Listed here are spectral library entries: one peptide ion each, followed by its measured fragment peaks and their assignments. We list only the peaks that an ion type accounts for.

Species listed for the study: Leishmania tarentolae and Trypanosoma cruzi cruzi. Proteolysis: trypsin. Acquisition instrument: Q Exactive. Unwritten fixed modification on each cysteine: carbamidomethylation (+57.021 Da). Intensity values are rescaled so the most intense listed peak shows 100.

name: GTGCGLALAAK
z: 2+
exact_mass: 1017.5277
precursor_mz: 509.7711
mz: [74.061, 84.081, 86.097, 129.102, 131.082, 133.043, 141.066, 147.113, 159.076, 198.088, 218.060, 218.150, 289.187, 402.271, 473.306, 586.390, 643.413, 860.462]
intensity: [36.8, 47.6, 83.1, 64.6, 100.0, 26.2, 21.8, 36.3, 61.4, 26.2, 17.2, 52.4, 31.5, 24.8, 51.6, 19.9, 81.4, 29.9]
label: ["Imm-T", "Imm-K-NH3", "Imm-L/I", "y1-H2O", "a2", "Imm-C(cam)", "b2-H2O", "y1", "b2", "b3-H2O", "int. GC", "y2", "y3", "y4", "y5", "y6", "y7", "y9"]
Assignment confidence: 0.99